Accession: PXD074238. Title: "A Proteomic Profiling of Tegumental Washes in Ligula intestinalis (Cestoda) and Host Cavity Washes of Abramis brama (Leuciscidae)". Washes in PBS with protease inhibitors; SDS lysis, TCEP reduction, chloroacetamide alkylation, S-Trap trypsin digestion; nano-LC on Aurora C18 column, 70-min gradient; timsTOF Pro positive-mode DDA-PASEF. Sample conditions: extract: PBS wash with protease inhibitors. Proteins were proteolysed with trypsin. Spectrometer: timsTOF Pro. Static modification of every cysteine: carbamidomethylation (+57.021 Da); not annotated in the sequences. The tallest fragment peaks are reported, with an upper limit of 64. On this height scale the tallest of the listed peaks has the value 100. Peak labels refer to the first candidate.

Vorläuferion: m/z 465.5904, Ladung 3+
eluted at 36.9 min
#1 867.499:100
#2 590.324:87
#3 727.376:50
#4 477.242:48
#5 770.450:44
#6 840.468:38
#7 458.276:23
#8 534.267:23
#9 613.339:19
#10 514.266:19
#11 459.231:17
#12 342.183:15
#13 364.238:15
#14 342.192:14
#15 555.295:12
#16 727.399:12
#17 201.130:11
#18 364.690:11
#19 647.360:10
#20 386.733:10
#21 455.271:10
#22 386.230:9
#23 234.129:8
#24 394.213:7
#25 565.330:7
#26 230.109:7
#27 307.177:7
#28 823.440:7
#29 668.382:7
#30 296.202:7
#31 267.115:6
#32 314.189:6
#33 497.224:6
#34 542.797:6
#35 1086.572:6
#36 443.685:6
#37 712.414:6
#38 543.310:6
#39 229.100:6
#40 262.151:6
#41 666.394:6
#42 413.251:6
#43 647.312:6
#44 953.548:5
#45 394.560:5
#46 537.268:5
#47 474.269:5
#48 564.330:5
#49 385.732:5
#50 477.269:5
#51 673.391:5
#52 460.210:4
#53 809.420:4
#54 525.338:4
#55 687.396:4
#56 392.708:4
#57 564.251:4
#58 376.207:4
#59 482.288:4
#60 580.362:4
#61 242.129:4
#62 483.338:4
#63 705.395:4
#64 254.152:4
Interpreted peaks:
y2 +SR	262.151
y5 +GGT	477.242
y6 +L	590.324
y7 +H	727.376
y8 +I	840.468
y9 +I	953.548
y10(2+) +M	542.797
b5	555.295
b6 +I	668.382
y5-H2O	459.231
y5-NH3	460.210
y8-NH3	823.440
b7-H2O(2+)	394.213
internal PMI	342.183
internal PMII	455.271
Likeliest peptide: [Formyl]-GKPMIIHLGGTSR
Certainty: moderate, 70%
Also possible: GK[Formyl]PMIIHLGGTSR (very low, 5%)
The site of the modification is ambiguous.